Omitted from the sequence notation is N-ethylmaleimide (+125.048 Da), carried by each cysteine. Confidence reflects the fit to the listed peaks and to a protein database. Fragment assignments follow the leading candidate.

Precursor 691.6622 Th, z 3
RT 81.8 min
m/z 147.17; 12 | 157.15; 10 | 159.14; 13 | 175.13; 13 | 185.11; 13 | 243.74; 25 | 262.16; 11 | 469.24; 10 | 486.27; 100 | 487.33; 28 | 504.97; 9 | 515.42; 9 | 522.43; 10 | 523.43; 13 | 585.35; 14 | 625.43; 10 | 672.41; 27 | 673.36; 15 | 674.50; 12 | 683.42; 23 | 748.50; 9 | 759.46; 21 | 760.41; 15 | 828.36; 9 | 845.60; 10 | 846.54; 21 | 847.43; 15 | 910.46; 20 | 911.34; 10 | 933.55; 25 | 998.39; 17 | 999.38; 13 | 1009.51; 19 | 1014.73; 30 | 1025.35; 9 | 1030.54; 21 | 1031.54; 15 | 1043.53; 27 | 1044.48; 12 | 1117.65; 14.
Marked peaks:
175.13  y1 +R
486.27  y4 +PTL
243.74  y4++
585.35  y5 +V
672.41  y6 +S
759.46  y7 +S
846.54  y8 +S
933.55  y9 +S
1030.54  y10 +P
1117.65  y11 +S
748.50  y14++ +LHQ
828.36  b6
1043.53  b8 +QS
522.43  b8++
157.15  y1-H2O
469.24  y4-NH3
1025.35  b8-H2O
487.33  y4 M+1
673.36  y6 M+1
847.43  y8 M+1
1031.54  y10 M+1
1044.48  b8 M+1
Sequences that fit:
* CDSFLHQSPSSSSVPTLR 0.99
Mass error: +0.7 ppm; Share of listed intensity explained: 63%; Cleavages seen: 11 of 17; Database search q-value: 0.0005; Organism: Homo sapiens; Order taken from the database: C1-F4, L5-H6, P15-L17

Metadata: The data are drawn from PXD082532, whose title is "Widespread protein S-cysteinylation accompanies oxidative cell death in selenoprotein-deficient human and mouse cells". The study's record names Homo sapiens and Mus musculus. The study asks whether disrupting selenocysteine metabolism upstream of GPX4 drives oxidative cell death, measuring protein S-cysteinylation. PSTK-knockout human HT-1080 cells and Txnrd1-knockout mouse Pfa1 cells were treated with or without buthionine sulfoximine to deplete glutathione, in the presence of liproxstatin-1, and cysteinylated, NEM-capped and unmodified cysteines were quantified in the same run. Sample details: extract: in-gel tryptic digest. Protease: trypsin. The instrument was Orbitrap Fusion Lumos, and the fragmentation method was HCD. Fragments were measured at unit resolution, so match them within 0.5 m/z.